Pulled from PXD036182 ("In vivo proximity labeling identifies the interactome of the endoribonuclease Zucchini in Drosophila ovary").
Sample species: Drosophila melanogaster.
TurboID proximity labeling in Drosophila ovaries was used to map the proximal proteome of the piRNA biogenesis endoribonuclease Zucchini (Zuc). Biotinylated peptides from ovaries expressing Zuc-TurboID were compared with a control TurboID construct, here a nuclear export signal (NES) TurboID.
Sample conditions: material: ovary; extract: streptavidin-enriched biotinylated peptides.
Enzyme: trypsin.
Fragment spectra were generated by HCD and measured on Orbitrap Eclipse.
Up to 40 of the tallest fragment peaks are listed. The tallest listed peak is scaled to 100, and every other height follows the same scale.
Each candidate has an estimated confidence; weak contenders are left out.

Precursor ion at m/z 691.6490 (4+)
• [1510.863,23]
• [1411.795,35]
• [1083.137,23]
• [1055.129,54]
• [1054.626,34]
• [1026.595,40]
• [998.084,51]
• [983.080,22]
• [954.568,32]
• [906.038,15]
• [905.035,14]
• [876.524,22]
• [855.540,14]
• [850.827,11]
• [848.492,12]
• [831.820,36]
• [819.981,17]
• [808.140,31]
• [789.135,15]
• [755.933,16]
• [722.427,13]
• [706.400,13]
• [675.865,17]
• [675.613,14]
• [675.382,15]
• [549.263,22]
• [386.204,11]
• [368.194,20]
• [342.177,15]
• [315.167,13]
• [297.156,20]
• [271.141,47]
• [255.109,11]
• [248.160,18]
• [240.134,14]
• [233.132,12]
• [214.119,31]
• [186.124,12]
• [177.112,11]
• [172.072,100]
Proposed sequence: [+57.0215]-GGVAGGSILSGVLKVGQEIEVRPGVVTK
Reliability: low
Fragment ions:
172.072 → b2
248.160 → y2
271.141 → b3
315.167 → int GGSI
342.177 → b4
706.400 → y13²⁺
755.933 → y14²⁺
789.135 → y23³⁺
808.140 → y24³⁺
819.981 → y15²⁺
831.820 → y25³⁺
855.540 → y8
876.524 → y16²⁺
954.568 → y18²⁺
998.084 → y19²⁺
1054.626 → y20²⁺
1055.129 → y20²⁺ M+1
1411.795 → y13
1510.863 → y14